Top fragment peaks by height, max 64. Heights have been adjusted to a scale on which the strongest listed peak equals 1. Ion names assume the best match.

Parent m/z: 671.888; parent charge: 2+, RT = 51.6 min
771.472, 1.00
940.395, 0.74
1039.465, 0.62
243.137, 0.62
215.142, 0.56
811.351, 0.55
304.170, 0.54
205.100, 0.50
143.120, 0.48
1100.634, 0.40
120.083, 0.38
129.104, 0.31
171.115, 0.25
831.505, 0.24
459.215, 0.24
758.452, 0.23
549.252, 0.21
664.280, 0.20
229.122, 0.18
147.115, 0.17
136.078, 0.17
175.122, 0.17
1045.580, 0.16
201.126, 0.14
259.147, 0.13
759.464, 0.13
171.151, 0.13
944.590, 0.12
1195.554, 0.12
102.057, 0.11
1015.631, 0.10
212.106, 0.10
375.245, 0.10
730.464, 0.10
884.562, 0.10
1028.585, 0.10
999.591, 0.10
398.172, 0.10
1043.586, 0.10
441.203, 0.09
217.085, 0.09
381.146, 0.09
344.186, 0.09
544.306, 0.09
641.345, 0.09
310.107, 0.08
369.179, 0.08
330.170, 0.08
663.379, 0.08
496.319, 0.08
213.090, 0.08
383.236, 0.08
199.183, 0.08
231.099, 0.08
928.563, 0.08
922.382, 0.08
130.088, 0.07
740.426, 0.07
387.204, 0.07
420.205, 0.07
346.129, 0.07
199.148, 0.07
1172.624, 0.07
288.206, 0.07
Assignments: Imm-E = 102.057 | y(1)-H2O = 129.104 | y(1)-NH3 = 130.088 | y(1) = 147.115 | a(2) = 215.142 | b(2) = 243.137 | internal TDI = 330.170 | b(3) = 344.186 | internal ETD = 346.129 | internal PLTA = 383.236 | b(4)-H2O = 441.203 | b(4) = 459.215 | internal PLTAI = 496.319 | y(5)-NH3 = 544.306 | prec-NH3^2 = 663.379 | y(7) = 771.472 | y(8) = 884.562 | y(9) = 999.591 | y(10) = 1100.634
Best candidate: IETDIPLTAIEK [good]
Share of listed intensity explained: 34% | Cleavages seen: 5 of 11 | Precursor neutral mass: 1341.761 Da
Another precursor seems to contribute: FGVVEFDENMR (2+, m/z 671.82): y(1) = 175.122 | b(2) = 205.100 | b(3) = 304.170 | y(3) = 420.205 | y(4) = 549.252 | y(5) = 664.280 | y(6) = 811.351 | y(7) = 940.395 | y(8) = 1039.465 | y(10) = 1195.554

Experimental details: The sample: material: bacterial cells; medium: meat simulation medium; time: exponential growth phase. Enzyme: trypsin. The instrument in this experiment was Q Exactive HF-X; ions were fragmented by HCD.